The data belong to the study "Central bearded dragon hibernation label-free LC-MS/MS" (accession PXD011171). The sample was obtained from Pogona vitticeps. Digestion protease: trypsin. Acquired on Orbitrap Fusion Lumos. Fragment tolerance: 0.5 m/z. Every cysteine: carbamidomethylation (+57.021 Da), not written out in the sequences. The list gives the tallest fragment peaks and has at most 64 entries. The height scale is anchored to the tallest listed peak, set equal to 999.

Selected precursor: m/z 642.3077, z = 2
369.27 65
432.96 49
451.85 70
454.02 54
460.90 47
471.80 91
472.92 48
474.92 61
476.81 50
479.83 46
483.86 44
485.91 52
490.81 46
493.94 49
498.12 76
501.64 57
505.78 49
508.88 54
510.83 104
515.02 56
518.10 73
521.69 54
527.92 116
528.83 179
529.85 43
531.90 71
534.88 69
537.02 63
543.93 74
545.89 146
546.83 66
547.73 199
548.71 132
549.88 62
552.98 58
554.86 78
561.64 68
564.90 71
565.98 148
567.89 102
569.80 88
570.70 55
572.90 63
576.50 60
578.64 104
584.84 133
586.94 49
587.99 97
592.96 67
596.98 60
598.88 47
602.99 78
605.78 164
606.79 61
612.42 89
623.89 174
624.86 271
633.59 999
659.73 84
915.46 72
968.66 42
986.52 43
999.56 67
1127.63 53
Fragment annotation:
498.12	y4
578.64	y9++
915.46	b7
633.59	prec-H2O++
Leading candidate: QRDEKEEHGR
Est. probability: 95%
Mods: none
Elemental formula: C50H82N20O20
Theoretical neutral mass: 1282.6014 Da
Error: -0.4 ppm
Intensity explained: 21%
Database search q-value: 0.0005
Source protein: Heterogeneous nuclear ribonucleoprotein U-like protein 2 isoform X1 (HNRNPUL2, A0ABM5F445)
Residues: 223-232
Organism: Pogona vitticeps
Precursor neutral mass: 1282.601 Da